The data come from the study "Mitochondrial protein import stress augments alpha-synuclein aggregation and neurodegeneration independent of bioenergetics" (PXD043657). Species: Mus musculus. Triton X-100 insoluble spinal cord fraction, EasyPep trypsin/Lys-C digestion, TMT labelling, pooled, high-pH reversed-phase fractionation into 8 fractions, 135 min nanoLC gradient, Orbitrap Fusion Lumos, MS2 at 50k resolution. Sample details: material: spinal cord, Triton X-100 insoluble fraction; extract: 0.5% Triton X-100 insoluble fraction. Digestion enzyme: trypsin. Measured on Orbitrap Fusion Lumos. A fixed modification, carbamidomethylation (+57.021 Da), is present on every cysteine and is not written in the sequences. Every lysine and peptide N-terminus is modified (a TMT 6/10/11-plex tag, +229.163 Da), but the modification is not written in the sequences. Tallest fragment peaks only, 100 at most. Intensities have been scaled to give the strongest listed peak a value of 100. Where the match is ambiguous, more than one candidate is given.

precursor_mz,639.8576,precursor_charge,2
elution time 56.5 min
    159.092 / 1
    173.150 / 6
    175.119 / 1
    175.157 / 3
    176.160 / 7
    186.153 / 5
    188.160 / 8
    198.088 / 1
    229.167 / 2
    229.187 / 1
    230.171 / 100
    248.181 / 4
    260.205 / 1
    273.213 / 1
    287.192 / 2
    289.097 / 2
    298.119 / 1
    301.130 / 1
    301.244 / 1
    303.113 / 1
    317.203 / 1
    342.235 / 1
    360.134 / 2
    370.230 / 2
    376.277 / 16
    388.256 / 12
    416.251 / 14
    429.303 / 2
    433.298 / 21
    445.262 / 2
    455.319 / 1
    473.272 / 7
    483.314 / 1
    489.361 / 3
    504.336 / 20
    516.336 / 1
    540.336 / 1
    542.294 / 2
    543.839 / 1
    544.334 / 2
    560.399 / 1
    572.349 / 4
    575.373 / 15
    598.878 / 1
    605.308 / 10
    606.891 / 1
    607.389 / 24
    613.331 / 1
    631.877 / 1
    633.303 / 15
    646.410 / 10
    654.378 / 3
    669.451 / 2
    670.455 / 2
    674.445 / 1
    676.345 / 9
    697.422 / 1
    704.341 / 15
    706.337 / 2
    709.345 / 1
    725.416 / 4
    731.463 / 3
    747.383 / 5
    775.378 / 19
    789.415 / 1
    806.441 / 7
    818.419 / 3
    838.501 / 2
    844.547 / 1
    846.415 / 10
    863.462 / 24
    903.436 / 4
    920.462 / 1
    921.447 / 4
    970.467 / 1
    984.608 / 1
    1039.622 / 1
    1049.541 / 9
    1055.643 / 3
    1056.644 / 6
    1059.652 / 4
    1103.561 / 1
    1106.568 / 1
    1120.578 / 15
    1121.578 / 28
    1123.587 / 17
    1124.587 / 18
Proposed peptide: WGCAAAGK 99%
Modified residues: only the fixed ones
Mass error: +3.9 ppm
Explained intensity: 59%
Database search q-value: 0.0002
Protein: Contactin-2 (Cntn2, Q61330)
Protein positions: 348-355
Protein's organism: Mus musculus
Peak assignments: 159.092 -> imm W; 230.171 -> intact tag; 289.097 -> GCA internal; 303.113 -> CAA internal; 360.134 -> GCAA internal; 376.277 -> y1; 388.256 -> a1; 416.251 -> b1; 433.298 -> y2; 473.272 -> b2; 504.336 -> y3; 575.373 -> y4; 605.308 -> a3; 633.303 -> b3; 646.410 -> y5; 676.345 -> a4; 704.341 -> b4; 747.383 -> a5; 775.378 -> b5; 789.415 -> y6-17; 806.441 -> y6; 818.419 -> a6; 846.415 -> b6; 863.462 -> y7; 903.436 -> b7